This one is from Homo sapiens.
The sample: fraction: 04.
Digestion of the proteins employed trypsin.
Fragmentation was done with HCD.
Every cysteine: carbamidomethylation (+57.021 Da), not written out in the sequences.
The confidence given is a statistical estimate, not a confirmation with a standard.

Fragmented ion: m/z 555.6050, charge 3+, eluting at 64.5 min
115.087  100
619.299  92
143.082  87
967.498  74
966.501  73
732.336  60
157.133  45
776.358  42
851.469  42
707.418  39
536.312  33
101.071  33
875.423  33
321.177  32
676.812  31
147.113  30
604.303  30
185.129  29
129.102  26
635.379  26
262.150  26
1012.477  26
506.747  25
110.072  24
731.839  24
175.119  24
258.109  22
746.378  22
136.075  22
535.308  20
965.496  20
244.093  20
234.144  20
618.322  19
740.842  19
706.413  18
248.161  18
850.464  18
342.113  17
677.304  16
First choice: LAQDPQHEQGGLESR (99%)
Molecular formula: C68H109N23O26
Cleavages seen: 10 of 14
Source protein: Capping protein-inhibiting regulator of actin dynamics (CRACD, Q6ZU35)
Position in protein: 177-191
Residues the ladder does not order: P5-Q6, G10-E13
Fragment ions:
115.087  100 none
619.299  92 y11 2+
143.082  87 none
967.498  74 none
966.501  73 none
732.336  60 y13-NH3 2+
157.133  45 a2
776.358  42 y14 2+
851.469  42 none
707.418  39 none
536.312  33 none
101.071  33 imm Q
875.423  33 y8
321.177  32 none
676.812  31 y12 2+
147.113  30 none
604.303  30 none
185.129  29 b2
129.102  26 none
635.379  26 none
262.150  26 y2
1012.477  26 y9
506.747  25 y9 2+
110.072  24 imm H
731.839  24 y13-H2O 2+
175.119  24 y1
258.109  22 none
746.378  22 y7
136.075  22 none
535.308  20 none
965.496  20 none
244.093  20 none
234.144  20 none
618.322  19 y6
740.842  19 y13 2+
706.413  18 none
248.161  18 none
850.464  18 none
342.113  17 none
677.304  16 internal PQHEQG